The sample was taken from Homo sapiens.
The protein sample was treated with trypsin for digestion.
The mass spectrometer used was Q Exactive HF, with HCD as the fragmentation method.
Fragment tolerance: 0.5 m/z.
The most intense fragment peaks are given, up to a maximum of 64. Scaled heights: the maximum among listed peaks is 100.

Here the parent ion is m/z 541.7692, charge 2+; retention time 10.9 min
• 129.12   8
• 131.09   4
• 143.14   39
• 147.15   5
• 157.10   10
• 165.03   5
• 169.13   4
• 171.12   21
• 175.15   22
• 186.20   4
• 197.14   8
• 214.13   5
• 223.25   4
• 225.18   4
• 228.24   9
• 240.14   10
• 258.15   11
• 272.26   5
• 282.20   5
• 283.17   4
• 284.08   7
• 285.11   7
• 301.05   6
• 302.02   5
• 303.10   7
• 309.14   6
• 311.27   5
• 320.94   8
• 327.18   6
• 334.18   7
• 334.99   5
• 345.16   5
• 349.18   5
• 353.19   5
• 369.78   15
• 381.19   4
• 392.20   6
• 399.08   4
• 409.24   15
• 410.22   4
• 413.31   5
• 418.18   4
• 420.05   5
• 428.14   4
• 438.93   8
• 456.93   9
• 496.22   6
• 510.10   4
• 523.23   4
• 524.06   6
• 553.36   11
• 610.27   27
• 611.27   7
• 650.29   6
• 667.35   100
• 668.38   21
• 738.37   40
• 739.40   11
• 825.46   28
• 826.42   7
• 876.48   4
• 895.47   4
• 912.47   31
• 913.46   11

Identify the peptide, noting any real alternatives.
GLSSAGGGSPHR
Est. probability: 99%
Also possible: none

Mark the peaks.
- a2, 143.14
- y1-H2O, 157.10
- b2, 171.12
- y1, 175.15
- b3-H2O, 240.14
- b3, 258.15
- b4-H2O, 327.18
- y7++, 334.18
- b4, 345.16
- y8++, 369.78
- y3-NH3, 392.20
- y3, 409.24
- y3 isotope, 410.22
- y10++, 456.93
- y4, 496.22
- y5, 553.36
- y6, 610.27
- y6 isotope, 611.27
- y7-NH3, 650.29
- y7, 667.35
- y7 isotope, 668.38
- y8, 738.37
- y8 isotope, 739.40
- y9, 825.46
- y9 isotope, 826.42
- y10-NH3, 895.47
- y10, 912.47
- y10 isotope, 913.46

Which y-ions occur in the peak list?
y1, y3, y4, y5, y6, y7, y8, y9 and y10.

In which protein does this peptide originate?
Transcription factor IIIB 90 kDa subunit (BRF1, Q92994), residues 545 to 556.

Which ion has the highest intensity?
Identity of m/z 667.35: y7 - the last 7 residues (GGGSPHR), charge 1+.

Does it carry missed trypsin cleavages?
No, none.